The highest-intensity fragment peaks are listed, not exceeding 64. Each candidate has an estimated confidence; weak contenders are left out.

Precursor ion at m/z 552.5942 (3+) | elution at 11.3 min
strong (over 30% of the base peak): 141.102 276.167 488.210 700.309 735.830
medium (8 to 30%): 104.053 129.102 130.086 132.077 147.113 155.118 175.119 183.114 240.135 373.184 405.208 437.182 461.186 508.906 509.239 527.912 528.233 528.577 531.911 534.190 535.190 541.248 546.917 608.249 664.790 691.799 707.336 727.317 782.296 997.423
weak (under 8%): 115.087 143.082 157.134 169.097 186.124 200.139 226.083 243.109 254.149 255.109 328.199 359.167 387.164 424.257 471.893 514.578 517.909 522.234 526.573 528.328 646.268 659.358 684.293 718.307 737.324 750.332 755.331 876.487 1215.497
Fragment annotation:
y1 175.12
y2 276.17
y8 997.42
b6 659.36
precursor-NH3 3+ 546.92
imm(M) 104.05
Match: IIPGFMC(cam)QGGD(cam)FTR
ID confidence: 35%
Measured neutral mass: 1654.761 Da

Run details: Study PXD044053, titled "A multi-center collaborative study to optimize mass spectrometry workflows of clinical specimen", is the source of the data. The sample comes from Homo sapiens. Digestion of the proteins employed trypsin. Peptide fragmentation: HCD.